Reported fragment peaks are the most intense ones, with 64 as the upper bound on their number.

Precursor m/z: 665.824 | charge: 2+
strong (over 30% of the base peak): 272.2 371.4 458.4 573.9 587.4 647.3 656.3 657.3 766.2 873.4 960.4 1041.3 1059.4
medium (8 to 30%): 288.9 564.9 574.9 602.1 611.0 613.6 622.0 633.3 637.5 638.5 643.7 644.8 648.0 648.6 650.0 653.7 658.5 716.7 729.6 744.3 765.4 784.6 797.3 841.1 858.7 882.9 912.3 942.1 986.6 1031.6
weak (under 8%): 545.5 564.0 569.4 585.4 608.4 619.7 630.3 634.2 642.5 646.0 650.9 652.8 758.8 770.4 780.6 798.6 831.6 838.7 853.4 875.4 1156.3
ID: ALC[+57.0215]QEAAESVPR [secure, 99%]
Chemical formula: C54H91N17O20S | Bond coverage: 9 of 11 | Species: Trypanosoma brucei | Neutral mass: 1329.633 Da | Order not shown by the fragments: P11-R12
What each peak is: y2 at 272.2 | y3 at 371.4 | y4 at 458.4 | y5-18 at 569.4 | y10^2 at 573.9 | b5-17 at 585.4 | y5 at 587.4 | b5 at 602.1 | y11^2 at 630.3 | precursor-18^2 at 657.3 | y7 at 729.6 | b7 at 744.3 | y8 at 858.7 | b8 at 873.4 | b9 at 960.4 | y9 at 986.6 | b10 at 1059.4

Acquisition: Species of origin: Trypanosoma brucei. Sample details: material: bloodstream-form cells, affinity-purified protein complexes; extract: tandem affinity purification eluate. The protein sample was treated with trypsin for digestion. The peptide ions were fragmented by CID; the mass spectrometer was LTQ Orbitrap. Low-resolution MS/MS; allow 0.5 m/z on fragment masses.